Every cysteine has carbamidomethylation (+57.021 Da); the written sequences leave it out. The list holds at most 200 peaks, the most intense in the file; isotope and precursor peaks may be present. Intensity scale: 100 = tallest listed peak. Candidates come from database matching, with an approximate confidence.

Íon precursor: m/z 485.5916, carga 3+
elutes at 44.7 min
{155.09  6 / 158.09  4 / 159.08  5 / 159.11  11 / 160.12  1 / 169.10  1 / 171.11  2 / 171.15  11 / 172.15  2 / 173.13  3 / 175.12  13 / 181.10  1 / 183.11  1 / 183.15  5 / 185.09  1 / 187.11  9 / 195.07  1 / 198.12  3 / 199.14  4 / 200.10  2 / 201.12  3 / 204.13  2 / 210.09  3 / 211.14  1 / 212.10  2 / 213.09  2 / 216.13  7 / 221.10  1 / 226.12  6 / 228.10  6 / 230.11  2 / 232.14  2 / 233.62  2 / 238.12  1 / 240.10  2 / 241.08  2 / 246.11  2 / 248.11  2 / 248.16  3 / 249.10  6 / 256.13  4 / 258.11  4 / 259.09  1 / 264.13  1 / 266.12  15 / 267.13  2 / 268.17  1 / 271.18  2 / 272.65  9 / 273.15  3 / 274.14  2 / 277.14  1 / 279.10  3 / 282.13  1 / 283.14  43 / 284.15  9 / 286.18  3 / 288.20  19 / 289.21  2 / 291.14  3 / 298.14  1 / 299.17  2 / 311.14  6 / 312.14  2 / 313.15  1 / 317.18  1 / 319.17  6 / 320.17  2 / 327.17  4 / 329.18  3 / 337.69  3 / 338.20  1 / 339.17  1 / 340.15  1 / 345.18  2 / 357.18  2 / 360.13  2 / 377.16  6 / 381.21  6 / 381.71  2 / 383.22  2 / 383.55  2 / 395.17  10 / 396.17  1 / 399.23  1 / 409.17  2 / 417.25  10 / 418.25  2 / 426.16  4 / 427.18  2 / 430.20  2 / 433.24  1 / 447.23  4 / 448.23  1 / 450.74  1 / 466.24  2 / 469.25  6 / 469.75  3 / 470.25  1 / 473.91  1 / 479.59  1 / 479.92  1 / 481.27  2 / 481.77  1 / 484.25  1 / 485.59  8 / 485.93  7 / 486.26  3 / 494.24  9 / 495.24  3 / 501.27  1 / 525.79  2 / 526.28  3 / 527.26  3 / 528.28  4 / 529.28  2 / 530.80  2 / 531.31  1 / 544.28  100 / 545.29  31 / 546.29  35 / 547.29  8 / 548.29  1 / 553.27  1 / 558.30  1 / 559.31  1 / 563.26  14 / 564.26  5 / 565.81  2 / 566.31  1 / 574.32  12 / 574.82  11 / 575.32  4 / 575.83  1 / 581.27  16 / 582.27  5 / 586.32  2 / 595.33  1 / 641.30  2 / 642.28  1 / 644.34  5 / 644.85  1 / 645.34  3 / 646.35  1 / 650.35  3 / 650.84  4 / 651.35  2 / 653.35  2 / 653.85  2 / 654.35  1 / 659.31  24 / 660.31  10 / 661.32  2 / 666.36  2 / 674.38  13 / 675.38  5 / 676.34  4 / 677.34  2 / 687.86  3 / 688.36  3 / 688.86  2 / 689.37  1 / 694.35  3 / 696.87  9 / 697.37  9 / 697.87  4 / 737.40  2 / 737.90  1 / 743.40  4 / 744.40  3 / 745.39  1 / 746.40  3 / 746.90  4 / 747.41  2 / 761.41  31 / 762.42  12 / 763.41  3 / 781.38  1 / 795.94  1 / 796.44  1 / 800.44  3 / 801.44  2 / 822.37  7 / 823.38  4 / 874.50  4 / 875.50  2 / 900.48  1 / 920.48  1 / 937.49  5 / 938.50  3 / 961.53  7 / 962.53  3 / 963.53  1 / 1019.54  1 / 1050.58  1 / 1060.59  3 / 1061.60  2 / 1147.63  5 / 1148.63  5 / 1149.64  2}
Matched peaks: y1 +R 175.12, y2 +L 288.20, y3 +E 417.25, y4 +E 546.29, y5 +K 674.38, y5 2+ 337.69, y6 +S 761.41, y6 2+ 381.21, y7 +I 874.50, y8 +S 961.53, y8 2+ 481.27, y9 +V 1060.59, y10 2+ +E 595.33, b2 +HQ 266.12, b3 +E 395.17, b4 +V 494.24, b5 +S 581.27, b5 2+ 291.14, b6 +I 694.35, b7 +S 781.38, y1-NH3 158.09, y2-NH3 271.18, y3-H2O 399.23, y4-H2O 528.28, y5-NH3 2+ 329.18, y6-H2O 743.40, y10-H2O 2+ 586.32, y11-H2O 2+ 650.35, y11-NH3 2+ 650.84, b2-H2O 248.11, b2-NH3 249.10, b3-H2O 377.16, b5-H2O 563.26, b5-H2O 2+ 282.13, b6-H2O 676.34, b6-NH3 2+ 339.17, a4 466.24, a5 553.27, a6 666.36, precursor-H2O 3+ 479.59, precursor 3+ 485.59, int QEV 357.18, b2 isotope 267.13, y2 isotope 289.21, y5 2+ isotope 338.20, y6 2+ isotope 381.71, b3 isotope 396.17, y3 isotope 418.25, precursor-H2O 3+ isotope 479.92, y8 2+ isotope 481.77, precursor 3+ isotope 485.93, precursor 3+ 2nd isotope 486.26, b4 isotope 495.24, y4 isotope 547.29, y4 2nd isotope 548.29, b5-H2O isotope 564.26, b5 isotope 582.27, y11-NH3 2+ isotope 651.35, y5 isotope 675.38, b6-H2O isotope 677.34, y6 isotope 762.42, y7 isotope 875.50, y8 isotope 962.53, y8 2nd isotope 963.53, y9 isotope 1061.60
Top candidate: HQEVSISKEELR [very high]
Modified residues: none
Chemical formula: C61H103N19O22
Monoisotopic mass: 1453.7525 Da
Mass error: +0.3 ppm
Matched intensity: 37%
Cleavages seen: 10 of 11
Residues whose order the peaks leave open: H1-Q2
Further peaks fit a co-eluting peptide: ASSVVVSGTPIHRPNGQTK (4+, m/z 484.52): b2 159.08, b3 246.11, y2 248.16, b4 345.18, y4 433.24, y6 644.34, y7 800.44, y8 937.49, y9 1050.58, y10 1147.63

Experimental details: The study covers Alteromonas macleodii and Ruegeria pomeroyi DSS-3. Experimental condition: strain: DSS-3; material: cells; medium: glucose + acetate. Enzyme: trypsin. Measurements were performed with Orbitrap Fusion as the instrument.